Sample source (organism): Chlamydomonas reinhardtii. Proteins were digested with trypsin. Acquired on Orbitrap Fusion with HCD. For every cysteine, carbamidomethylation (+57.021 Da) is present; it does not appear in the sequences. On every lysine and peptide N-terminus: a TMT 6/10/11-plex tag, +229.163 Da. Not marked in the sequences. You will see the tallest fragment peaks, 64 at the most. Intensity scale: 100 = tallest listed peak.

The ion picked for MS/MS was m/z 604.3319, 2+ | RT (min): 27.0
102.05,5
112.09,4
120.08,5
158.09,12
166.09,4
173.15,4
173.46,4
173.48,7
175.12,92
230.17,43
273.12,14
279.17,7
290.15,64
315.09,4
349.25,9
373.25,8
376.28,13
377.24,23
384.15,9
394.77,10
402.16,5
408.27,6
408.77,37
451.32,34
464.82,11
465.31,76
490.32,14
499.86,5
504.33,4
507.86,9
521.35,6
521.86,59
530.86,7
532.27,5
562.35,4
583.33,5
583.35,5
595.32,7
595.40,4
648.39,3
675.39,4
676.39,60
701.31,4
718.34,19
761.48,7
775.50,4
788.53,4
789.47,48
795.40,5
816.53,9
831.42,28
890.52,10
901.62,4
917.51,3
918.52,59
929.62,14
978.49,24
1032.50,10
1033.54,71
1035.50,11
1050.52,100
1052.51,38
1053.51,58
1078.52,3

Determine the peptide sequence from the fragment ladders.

The precursor appears at m/z 604.3319 with charge 2+; its neutral mass is 1206.649 Da.

For the y series, read from the C-terminus and start from water plus a proton (19.018):
y1 175.12: +156.10 = R
y2 290.15: +115.03 = D
y4 532.27: +242.12 = perhaps E + L/I, or N + Q (order unknown)
y? 718.34: +186.07 = perhaps W, or A + D, or E + G (order unknown)
y? 831.42: +113.08 = L/I
The gap from the last y ion to the whole peptide (MH+) is 376.24, which corresponds to F with the terminal +229.16

b ions read from the N-terminal end; the starting point is a proton (1.007):
b1 377.24: +376.23 = F with the terminal +229.16
b2 490.32: +113.08 = L/I
b? 676.39: +186.07 = perhaps W, or A + D, or E + G (order unknown)
b? 789.47: +113.08 = L/I
b? 918.52: +129.05 = E
b? 1033.54: +115.02 = D
Spacing between the final b ion and MH+ minus water: 156.11 = R

Combined: FL[186.07 Da]LEDR. These steps give only the mass of each gap. L is written for L/I.

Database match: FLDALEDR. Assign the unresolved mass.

DA weighs 186.064, for the gap of 186.07.
The peptide's calculated mass is 1206.645 Da.

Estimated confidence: confident
Fragment matches: 102.05 (immonium E), 112.09 (immonium R-NH3), 120.08 (immonium F), 158.09 (y1-NH3), 175.12 (y1), 230.17 (whole tag), 273.12 (y2-NH3), 290.15 (y2), 349.25 (a1), 377.24 (b1), 402.16 (y3-NH3), 490.32 (b2), 532.27 (y4), 595.32 (precursor-H2O(2+)), 648.39 (a4), 676.39 (b4), 701.31 (y6-NH3), 718.34 (y6), 789.47 (b5), 831.42 (y7), 890.52 (a6), 918.52 (b6), 1033.54 (b7)